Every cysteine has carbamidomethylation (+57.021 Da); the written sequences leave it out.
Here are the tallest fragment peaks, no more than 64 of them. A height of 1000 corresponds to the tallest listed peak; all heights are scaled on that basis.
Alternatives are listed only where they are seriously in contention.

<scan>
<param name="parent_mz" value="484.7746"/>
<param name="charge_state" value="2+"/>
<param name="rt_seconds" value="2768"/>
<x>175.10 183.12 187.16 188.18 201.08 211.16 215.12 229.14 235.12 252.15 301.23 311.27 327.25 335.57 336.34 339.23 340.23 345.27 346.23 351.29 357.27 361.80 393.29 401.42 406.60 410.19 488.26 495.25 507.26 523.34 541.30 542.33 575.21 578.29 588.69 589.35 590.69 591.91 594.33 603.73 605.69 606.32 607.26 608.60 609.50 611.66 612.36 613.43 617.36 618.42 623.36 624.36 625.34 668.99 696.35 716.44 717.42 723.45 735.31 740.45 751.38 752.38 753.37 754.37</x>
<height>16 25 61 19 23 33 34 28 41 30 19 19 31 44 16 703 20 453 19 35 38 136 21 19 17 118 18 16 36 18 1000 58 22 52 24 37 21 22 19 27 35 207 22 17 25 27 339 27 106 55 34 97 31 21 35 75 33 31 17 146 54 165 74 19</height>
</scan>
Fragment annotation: 345.27 [y3 +PTK] | 541.30 [y5 +PV] | 612.36 [y6 +A] | 740.45 [y7 +Q] | 229.14 [b2 +EV] | 357.27 [b3 +Q] | 624.36 [b6 +APV] | 327.25 [y3-H2O] | 723.45 [y7-NH3] | 361.80 [y7-H2O++] | 211.16 [b2-H2O] | 339.23 [b3-H2O] | 410.19 [b4-H2O] | 507.26 [b5-H2O] | 606.32 [b6-H2O] | 201.08 [a2] | 542.33 [y5 13C] | 613.43 [y6 13C] | 625.34 [b6 13C]
Putative peptide: EVQAPVPTK
Confidence: almost certain
Elemental formula: C43H73N11O14
Cleavages seen: 4 of 8
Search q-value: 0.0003
From protein: Uncharacterized protein (B9G79_08195, A0A1Z3N7V8)
Taxon: Bdellovibrio bacteriovorus
Order taken from the database: E1-V2, P5-V6, P7-K9

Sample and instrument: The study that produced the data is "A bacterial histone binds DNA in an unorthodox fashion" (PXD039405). Proteins were digested with trypsin. The peptide ions were fragmented by CID. Fragments were measured at unit resolution, so match them within 0.5 m/z.